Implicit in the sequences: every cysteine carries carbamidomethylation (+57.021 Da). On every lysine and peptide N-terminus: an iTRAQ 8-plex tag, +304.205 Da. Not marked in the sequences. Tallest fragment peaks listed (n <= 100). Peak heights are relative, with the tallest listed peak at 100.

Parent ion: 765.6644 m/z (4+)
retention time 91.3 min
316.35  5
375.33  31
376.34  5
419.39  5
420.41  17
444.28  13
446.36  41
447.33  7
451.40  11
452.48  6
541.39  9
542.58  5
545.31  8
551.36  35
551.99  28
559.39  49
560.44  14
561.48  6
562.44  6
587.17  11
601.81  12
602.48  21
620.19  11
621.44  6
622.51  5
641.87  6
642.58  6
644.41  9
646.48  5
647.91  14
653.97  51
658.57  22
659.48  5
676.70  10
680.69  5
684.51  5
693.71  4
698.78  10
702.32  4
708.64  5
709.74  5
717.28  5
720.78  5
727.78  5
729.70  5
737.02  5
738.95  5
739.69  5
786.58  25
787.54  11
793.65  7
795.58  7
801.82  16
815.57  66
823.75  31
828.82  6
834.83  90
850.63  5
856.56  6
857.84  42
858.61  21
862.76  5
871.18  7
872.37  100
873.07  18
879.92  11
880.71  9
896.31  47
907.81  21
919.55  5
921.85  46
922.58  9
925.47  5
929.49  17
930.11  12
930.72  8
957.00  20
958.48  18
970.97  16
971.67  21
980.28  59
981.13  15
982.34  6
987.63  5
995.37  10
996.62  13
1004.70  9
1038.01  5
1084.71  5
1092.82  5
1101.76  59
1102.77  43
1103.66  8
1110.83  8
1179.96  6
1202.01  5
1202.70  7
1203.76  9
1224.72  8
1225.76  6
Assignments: -
Suggested sequence: none found

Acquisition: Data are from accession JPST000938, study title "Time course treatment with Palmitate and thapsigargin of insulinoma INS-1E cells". Source species: Rattus rattus. Rat INS-1E insulinoma cells were treated with palmitate or thapsigargin over a time course (0, 4, 16, 24 h) in biological duplicate, each set labelled with iTRAQ 8-plex. The study maps the beta-cell proteome response to lipotoxicity and ER stress. Recorded for this sample: material: INS-1E insulinoma cells; strain: INS-1E. Proteolysis was carried out with trypsin. Acquisition details: instrument LTQ Orbitrap Velos, fragmentation CID. Expect fragment mass errors of up to 0.5 m/z.